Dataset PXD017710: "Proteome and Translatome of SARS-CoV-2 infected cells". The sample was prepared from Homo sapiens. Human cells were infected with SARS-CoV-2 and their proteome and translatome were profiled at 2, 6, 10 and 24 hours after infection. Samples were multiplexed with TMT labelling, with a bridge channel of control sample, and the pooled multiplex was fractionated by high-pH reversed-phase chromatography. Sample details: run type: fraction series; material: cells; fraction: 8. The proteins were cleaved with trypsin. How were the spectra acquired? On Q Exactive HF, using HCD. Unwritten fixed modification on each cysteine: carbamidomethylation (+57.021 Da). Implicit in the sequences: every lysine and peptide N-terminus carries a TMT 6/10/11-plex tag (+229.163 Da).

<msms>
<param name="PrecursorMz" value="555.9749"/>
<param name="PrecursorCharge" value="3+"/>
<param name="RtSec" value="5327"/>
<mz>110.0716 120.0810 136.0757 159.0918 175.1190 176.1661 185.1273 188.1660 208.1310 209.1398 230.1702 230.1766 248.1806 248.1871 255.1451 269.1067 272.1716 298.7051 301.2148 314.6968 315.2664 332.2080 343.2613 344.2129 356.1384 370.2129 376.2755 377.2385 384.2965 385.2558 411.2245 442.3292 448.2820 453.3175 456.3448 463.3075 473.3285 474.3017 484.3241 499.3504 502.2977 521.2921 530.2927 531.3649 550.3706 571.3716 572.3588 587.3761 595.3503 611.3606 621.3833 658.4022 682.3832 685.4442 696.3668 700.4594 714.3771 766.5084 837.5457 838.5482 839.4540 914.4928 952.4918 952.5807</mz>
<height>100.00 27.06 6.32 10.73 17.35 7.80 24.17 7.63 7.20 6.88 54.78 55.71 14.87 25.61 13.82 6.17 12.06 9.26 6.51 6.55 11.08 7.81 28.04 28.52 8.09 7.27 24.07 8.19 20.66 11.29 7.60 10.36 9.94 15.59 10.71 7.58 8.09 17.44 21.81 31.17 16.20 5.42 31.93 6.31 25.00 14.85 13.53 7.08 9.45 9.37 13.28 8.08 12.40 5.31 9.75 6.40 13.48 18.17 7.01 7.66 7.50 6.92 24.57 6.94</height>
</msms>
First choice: NWPSLSMHVLPR - high, 99%
Chemical formula: C73[13C]4H121N20[15N]O18S
Precursor error: +0.3 ppm
Matched intensity: 38%
From protein: Laminin subunit alpha-5 (LAMA5, O15230)
Protein positions: 3362-3373
Neutral mass: 1664.903 Da
Residues whose order the peaks leave open: P3-S4
Annotation:
Imm-H	110.0716
Imm-W	159.0918
y1	175.1190
whole tag	230.1702
y2-17	255.1451
y2	272.1716
b1	344.2129
int(SMH)	356.1384
y3	385.2558
y7-18(2+)	411.2245
y4	484.3241
a2	502.2977
b2	530.2927
y5	621.3833
b4-18	696.3668
b4	714.3771
y7	839.4540
b6	914.4928